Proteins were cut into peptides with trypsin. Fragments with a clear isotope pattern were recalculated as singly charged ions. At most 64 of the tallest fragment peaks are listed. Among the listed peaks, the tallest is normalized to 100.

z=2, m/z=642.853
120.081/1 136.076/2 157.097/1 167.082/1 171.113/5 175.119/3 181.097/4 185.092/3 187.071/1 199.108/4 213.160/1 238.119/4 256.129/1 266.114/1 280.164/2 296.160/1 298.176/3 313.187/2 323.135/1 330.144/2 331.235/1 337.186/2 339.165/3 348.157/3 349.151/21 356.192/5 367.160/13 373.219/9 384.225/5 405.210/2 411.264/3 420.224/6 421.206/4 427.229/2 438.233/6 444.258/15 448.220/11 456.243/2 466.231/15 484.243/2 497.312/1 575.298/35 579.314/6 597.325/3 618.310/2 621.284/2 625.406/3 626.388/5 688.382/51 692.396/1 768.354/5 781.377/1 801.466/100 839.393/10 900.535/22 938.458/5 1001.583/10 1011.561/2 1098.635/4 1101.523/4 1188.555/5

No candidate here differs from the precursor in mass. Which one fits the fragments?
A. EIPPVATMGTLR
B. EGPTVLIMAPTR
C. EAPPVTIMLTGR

B fits best.

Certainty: almost certain
What each peak is:
  801.466 y7
  688.382 y6
  575.298 y5
  900.535 y8
  466.231 b5-H2O
  444.258 y4
  367.160 b4-H2O
  1001.583 y9
  373.219 y3
  579.314 b6-H2O
  356.192 y3-NH3
  171.113 int. PT-CO
  181.097 int. PT-H2O
  199.108 int. PT
  1098.635 y10
  298.176 int. PTV
  175.119 y1
  597.325 b6
  456.243 a5
  280.164 int. PTV-H2O
  427.229 y4-NH3
  484.243 b5
  256.129 a3
  213.160 int. VL
  692.396 b7-H2O
  266.114 b3-H2O
  187.071 b2